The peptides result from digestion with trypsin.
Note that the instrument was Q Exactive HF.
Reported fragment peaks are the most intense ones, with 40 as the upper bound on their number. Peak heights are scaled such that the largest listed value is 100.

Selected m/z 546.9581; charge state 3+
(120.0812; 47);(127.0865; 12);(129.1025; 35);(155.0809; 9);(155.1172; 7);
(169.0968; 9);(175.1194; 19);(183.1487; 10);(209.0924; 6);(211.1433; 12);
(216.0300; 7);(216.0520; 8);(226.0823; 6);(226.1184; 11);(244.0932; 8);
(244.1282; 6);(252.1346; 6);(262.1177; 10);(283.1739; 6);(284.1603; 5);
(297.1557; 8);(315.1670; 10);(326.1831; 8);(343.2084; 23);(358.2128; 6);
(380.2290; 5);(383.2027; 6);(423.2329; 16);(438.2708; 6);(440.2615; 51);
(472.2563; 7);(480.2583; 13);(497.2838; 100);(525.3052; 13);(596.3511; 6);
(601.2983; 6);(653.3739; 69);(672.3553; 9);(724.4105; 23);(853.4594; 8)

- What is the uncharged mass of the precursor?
  The neutral mass is 1637.852 Da, from (m/z − 1.00728) × 3.

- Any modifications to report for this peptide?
  No, none.

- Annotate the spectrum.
  175.1194: y1 +R | 343.2084: y3 +PA | 440.2615: y4 +P | 497.2838: y5 +G | 596.3511: y6 +V | 653.3739: y7 +G | 724.4105: y8 +A | 853.4594: y9 +E | 244.1282: b2 +DK | 315.1670: b3 +A | 525.3052: b5 +PL | 326.1831: y3-17 | 423.2329: y4-17 | 480.2583: y5-17 | 226.1184: b2-18 | 297.1557: b3-18 | 127.0865: int. GP-28 | 155.0809: int. GP | 169.0968: int. AP | 183.1487: int. PL-28 | 211.1433: int. PL | 226.0823: int. NE-18 | 244.0932: int. NE | 252.1346: int. GPP | 262.1177: int. FN | 358.2128: int. PLF | 472.2563: int. PLFN | 601.2983: int. PLFNE | 120.0812: immonium F

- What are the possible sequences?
    DKAPLFNEAGVGPPAR (99%)

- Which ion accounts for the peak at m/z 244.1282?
  m/z 244.1282: b2, the first 2 residues (DK), charge 1+.

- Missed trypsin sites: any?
  The count is 1, after K2.

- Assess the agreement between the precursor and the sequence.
  With a calculated m/z of 546.9581, the error comes to -0.1 ppm.

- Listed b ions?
  b2, b3 and b5.